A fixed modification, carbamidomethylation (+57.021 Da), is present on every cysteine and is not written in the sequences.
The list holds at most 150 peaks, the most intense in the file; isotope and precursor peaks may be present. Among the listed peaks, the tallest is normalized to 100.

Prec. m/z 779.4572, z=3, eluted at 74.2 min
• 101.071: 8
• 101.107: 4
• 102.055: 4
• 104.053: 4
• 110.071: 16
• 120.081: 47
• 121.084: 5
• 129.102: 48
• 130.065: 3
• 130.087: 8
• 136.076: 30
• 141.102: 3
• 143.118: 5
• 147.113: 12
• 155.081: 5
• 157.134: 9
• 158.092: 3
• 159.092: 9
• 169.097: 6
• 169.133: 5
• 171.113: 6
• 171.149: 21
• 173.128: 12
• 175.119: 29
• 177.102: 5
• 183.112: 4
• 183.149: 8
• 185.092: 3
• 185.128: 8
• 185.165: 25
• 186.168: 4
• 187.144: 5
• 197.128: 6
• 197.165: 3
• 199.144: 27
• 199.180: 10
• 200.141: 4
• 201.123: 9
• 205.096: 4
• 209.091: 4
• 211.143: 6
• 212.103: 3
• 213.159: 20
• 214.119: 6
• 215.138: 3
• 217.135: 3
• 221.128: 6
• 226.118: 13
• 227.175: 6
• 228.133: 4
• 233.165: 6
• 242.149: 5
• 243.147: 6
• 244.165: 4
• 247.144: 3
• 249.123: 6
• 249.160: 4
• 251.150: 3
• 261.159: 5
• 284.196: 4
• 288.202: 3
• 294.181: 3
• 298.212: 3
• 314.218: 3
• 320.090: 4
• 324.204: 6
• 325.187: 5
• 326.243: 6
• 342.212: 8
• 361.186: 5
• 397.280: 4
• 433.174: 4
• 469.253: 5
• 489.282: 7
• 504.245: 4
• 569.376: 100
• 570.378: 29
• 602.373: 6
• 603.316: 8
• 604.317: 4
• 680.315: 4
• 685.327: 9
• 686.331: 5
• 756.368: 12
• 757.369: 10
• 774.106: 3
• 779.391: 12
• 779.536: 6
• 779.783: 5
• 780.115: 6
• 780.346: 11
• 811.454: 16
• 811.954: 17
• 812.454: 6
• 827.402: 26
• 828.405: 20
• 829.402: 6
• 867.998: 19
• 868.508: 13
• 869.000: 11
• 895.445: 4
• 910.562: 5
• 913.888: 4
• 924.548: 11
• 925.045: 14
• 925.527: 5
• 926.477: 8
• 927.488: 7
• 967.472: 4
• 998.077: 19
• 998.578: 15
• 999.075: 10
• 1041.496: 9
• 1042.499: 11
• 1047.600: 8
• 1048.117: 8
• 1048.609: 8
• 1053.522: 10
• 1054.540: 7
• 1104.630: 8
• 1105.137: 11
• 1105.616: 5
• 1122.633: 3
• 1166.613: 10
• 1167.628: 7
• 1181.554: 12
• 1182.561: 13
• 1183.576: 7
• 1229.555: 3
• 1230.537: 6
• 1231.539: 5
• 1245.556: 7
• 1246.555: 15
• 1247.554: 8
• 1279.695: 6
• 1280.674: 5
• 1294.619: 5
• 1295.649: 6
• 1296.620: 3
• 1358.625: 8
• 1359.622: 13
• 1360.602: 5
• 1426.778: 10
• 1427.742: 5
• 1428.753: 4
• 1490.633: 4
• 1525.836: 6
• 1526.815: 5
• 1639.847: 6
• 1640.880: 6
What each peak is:
| m/z | ion |
|---|---|
| 175.119 | y(1) |
| 288.202 | y(2) |
| 569.376 | y(5) |
| 910.562 | y(8) |
| 1122.633 | y(10) |
| 811.454 | y(15)(2+) |
| 867.998 | y(16)(2+) |
| 924.548 | y(17)(2+) |
| 998.077 | y(18)(2+) |
| 1047.600 | y(19)(2+) |
| 1104.630 | y(20)(2+) |
| 243.147 | b(2) |
| 342.212 | b(3) |
| 489.282 | b(4) |
| 602.373 | b(5) |
| 1426.778 | b(13) |
| 158.092 | y(1)-NH3 |
| 1105.616 | y(10)-NH3 |
| 226.118 | b(2)-NH3 |
| 324.204 | b(3)-H2O |
| 325.187 | b(3)-NH3 |
| 101.107 | a(1) |
| 314.218 | a(3) |
| 242.149 | internal IGA |
| 284.196 | internal IIG |
| 298.212 | internal AIL |
| 361.186 | internal NVF |
| 469.253 | internal TNRP |
| 120.081 | imm. F |
| 121.084 | imm. F M+1 |
| 570.378 | y(5) M+1 |
| 811.954 | y(15)(2+) M+1 |
| 812.454 | y(15)(2+) M+2 |
| 925.045 | y(17)(2+) M+1 |
| 998.578 | y(18)(2+) M+1 |
| 999.075 | y(18)(2+) M+2 |
| 1105.137 | y(20)(2+) M+1 |
Proposed peptides:
  KNVFIIGATNRPDIIDPAILR: fairly confident, 90%
Modified residues: none | Molecular formula: C106H178N30O29 | Calculated mass: 2335.3376 Da | Intensity explained: 35% | Backbone bonds with an ion: 11 of 20 | Neutral mass: 2335.350 Da

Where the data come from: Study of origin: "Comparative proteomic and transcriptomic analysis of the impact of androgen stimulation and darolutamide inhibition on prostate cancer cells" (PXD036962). Derived from Homo sapiens. Conditions of this sample: strain: VCaP; material: prostate cancer cell line. Proteolysis was carried out with trypsin. Spectra from Q Exactive Plus, fragmentation method HCD.